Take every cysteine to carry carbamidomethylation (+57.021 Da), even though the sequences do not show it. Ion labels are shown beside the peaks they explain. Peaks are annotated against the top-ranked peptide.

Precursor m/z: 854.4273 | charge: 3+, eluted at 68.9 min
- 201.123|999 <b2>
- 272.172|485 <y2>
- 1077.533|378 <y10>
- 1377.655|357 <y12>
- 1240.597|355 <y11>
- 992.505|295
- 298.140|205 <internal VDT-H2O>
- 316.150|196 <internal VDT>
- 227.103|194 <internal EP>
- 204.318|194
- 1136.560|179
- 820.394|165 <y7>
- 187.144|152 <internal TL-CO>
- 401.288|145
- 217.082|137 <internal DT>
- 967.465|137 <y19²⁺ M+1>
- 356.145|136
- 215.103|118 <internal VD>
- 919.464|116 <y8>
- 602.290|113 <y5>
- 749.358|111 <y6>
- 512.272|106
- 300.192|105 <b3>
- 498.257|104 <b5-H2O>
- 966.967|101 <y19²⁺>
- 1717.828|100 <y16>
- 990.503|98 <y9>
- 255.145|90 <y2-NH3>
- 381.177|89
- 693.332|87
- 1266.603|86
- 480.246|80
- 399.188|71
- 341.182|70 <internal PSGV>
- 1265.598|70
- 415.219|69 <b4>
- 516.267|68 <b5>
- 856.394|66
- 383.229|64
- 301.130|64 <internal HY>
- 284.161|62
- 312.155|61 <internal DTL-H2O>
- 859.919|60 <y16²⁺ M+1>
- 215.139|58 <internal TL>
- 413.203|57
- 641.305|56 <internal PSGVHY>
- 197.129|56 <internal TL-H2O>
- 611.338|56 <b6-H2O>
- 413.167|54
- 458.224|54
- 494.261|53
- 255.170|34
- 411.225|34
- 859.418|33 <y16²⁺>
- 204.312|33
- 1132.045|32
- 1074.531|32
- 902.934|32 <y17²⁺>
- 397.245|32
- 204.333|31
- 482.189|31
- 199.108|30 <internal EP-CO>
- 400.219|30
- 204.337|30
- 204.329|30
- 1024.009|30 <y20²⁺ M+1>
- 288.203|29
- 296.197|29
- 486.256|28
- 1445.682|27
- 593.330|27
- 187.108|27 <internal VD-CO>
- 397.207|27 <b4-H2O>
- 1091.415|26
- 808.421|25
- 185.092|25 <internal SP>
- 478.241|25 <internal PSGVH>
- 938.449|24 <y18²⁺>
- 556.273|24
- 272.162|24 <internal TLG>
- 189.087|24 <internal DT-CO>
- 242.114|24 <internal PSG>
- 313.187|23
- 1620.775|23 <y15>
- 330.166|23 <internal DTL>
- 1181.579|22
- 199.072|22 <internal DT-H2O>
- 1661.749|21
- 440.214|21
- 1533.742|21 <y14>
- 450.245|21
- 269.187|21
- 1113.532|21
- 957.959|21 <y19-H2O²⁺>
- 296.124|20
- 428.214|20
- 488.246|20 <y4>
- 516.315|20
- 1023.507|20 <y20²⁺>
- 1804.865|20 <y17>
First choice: TVVDTLGASPSGVHYSAVAFNSEPR (prob. 99%)
Elemental formula: C112H173N31O38
Precursor mass error: +1.7 ppm
Matched intensity: 69%
Observed mass: 2560.260 Da

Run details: Proteolysis: trypsin. Instrument: Q Exactive.